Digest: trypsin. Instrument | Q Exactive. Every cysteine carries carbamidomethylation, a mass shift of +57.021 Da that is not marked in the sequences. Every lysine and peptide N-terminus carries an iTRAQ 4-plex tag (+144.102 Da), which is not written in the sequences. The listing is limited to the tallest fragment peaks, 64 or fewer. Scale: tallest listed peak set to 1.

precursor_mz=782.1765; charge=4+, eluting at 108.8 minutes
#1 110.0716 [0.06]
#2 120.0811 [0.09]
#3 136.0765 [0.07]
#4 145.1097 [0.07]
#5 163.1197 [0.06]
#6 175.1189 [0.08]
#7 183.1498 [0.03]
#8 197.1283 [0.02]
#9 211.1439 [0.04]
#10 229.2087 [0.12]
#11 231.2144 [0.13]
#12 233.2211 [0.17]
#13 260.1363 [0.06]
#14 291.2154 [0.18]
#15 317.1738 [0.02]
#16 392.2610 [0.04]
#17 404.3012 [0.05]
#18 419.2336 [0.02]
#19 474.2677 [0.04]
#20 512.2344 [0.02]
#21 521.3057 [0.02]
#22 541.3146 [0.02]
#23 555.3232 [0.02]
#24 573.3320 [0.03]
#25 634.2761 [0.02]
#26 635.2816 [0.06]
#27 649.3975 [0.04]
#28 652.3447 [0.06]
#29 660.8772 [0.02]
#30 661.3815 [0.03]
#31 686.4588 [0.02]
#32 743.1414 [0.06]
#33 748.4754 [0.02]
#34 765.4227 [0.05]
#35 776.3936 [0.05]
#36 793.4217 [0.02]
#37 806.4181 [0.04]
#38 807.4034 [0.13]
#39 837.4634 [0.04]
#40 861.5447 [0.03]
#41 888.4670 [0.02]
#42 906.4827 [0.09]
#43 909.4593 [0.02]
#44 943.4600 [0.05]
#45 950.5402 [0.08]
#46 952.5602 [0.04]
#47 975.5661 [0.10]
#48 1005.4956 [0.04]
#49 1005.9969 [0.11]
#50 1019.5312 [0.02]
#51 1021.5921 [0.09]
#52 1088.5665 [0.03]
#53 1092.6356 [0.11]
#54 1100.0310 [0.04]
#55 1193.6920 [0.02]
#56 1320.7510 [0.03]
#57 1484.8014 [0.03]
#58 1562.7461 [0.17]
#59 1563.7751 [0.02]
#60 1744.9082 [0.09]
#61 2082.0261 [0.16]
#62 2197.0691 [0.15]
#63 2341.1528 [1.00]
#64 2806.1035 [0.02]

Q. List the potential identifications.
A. KYDAALAALDTPVEADFAPLLMETK, 0.99

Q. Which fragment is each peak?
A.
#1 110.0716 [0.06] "?"
#2 120.0811 [0.09] "Imm-F"
#3 136.0765 [0.07] "Imm-Y"
#4 145.1097 [0.07] "whole tag"
#5 163.1197 [0.06] "?"
#6 175.1189 [0.08] "?"
#7 183.1498 [0.03] "?"
#8 197.1283 [0.02] "?"
#9 211.1439 [0.04] "?"
#10 229.2087 [0.12] "?"
#11 231.2144 [0.13] "?"
#12 233.2211 [0.17] "?"
#13 260.1363 [0.06] "?"
#14 291.2154 [0.18] "y1"
#15 317.1738 [0.02] "?"
#16 392.2610 [0.04] "y2"
#17 404.3012 [0.05] "?"
#18 419.2336 [0.02] "b5++"
#19 474.2677 [0.04] "?"
#20 512.2344 [0.02] "internal PVEAD"
#21 521.3057 [0.02] "y3"
#22 541.3146 [0.02] "?"
#23 555.3232 [0.02] "?"
#24 573.3320 [0.03] "?"
#25 634.2761 [0.02] "?"
#26 635.2816 [0.06] "?"
#27 649.3975 [0.04] "?"
#28 652.3447 [0.06] "y4"
#29 660.8772 [0.02] "b10++"
#30 661.3815 [0.03] "?"
#31 686.4588 [0.02] "?"
#32 743.1414 [0.06] "?"
#33 748.4754 [0.02] "?"
#34 765.4227 [0.05] "y5"
#35 776.3936 [0.05] "?"
#36 793.4217 [0.02] "?"
#37 806.4181 [0.04] "?"
#38 807.4034 [0.13] "?"
#39 837.4634 [0.04] "b5"
#40 861.5447 [0.03] "?"
#41 888.4670 [0.02] "?"
#42 906.4827 [0.09] "?"
#43 909.4593 [0.02] "?"
#44 943.4600 [0.05] "?"
#45 950.5402 [0.08] "b6"
#46 952.5602 [0.04] "?"
#47 975.5661 [0.10] "y7"
#48 1005.4956 [0.04] "?"
#49 1005.9969 [0.11] "?"
#50 1019.5312 [0.02] "?"
#51 1021.5921 [0.09] "b7"
#52 1088.5665 [0.03] "y19++"
#53 1092.6356 [0.11] "b8"
#54 1100.0310 [0.04] "?"
#55 1193.6920 [0.02] "y9"
#56 1320.7510 [0.03] "b10"
#57 1484.8014 [0.03] "?"
#58 1562.7461 [0.17] "?"
#59 1563.7751 [0.02] "?"
#60 1744.9082 [0.09] "?"
#61 2082.0261 [0.16] "?"
#62 2197.0691 [0.15] "?"
#63 2341.1528 [1.00] "?"
#64 2806.1035 [0.02] "?"

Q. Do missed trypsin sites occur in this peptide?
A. Cleavage did not occur after K1; the total is 1.

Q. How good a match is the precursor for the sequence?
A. The m/z should be 782.1756 in theory, so the error is +1.2 ppm.